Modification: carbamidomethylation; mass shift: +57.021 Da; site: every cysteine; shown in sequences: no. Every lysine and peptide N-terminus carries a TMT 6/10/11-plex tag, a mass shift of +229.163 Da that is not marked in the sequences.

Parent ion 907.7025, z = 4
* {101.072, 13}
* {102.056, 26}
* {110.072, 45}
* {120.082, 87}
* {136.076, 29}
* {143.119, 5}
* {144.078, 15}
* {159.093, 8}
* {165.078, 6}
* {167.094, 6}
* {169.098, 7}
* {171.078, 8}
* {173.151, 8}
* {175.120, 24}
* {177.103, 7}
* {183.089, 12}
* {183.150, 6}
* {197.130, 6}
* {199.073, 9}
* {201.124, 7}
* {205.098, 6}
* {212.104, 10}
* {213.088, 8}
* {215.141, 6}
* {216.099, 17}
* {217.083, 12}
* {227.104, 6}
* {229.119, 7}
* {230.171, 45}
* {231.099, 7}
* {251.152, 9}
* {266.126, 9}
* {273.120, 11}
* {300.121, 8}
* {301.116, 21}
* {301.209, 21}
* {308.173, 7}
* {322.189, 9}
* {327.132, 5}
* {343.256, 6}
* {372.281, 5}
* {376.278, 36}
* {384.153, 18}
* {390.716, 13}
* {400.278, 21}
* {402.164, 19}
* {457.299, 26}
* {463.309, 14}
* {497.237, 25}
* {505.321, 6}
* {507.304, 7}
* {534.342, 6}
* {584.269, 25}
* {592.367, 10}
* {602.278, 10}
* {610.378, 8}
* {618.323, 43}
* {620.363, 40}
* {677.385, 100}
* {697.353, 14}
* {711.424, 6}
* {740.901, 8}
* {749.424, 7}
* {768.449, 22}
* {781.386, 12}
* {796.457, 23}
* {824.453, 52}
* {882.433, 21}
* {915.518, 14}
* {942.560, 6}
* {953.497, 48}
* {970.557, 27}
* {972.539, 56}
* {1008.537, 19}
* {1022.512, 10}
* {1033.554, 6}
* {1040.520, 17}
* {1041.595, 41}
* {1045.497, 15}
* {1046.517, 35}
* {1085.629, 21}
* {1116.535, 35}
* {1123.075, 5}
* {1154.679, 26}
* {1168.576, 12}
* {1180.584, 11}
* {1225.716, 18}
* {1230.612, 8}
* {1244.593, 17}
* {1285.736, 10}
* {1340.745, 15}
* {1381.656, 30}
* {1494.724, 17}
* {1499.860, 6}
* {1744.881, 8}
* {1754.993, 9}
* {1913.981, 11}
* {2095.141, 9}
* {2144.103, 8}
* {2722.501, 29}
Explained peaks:
175.120  y_1 +R
618.323  y_6
781.386  y_7 +Y
882.433  y_8 +T
1045.497  y_9 +Y
1116.535  y_10 +A
1244.593  y_11 +Q
1381.656  y_12 +H
1744.881  y_15 +HLI
1230.612  y_22²⁺
301.209  b_1 +A
400.278  b_2 +V
457.299  b_3 +G
620.363  b_4 +Y
677.385  b_5 +G
824.453  b_6 +F
953.497  b_7 +E
1040.520  b_8 +S
1168.576  b_9 +Q
1022.512  b_8-H2O
372.281  a_2
592.367  a_4
796.457  a_6
177.103  internal GF-CO
199.073  internal ES-H2O
201.124  internal EV-CO
205.098  internal GF
213.088  internal TE-H2O
216.099  internal SQ
217.083  internal ES
229.119  internal EV
231.099  internal TE
251.152  internal HL
266.126  internal HQ
308.173  internal VAH
322.189  internal AHL
101.072  Imm-Q
102.056  Imm-E
110.072  Imm-H
120.082  Imm-F
136.076  Imm-Y
230.171  cleaved tag
Peptide: AVGYGFESQTDTEVVAHLIHQAYTYPSSATR
Confidence: 99%
Also possible: none in contention
PTMs: only the fixed ones
Chemical formula: C159[13C]4H244N41[15N]O52
Error: -1.0 ppm
Explained intensity: 54%
Bond coverage: 18 of 30
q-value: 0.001
Source protein: Glutamine--fructose-6-phosphate aminotransferase [isomerizing] (glmS, Q0KF06)
Residues: 114-144
Organism: Cupriavidus necator
Order taken from the database: T10-A16, H17-I19, P26-T30

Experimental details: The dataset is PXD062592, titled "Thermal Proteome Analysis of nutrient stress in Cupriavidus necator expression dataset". The sample under study is from Cupriavidus necator H16. Recorded for this sample: strain: H16; material: cells. enzyme=trypsin. The instrument used was Q Exactive. Fragments with a clear isotope pattern were recalculated as singly charged ions.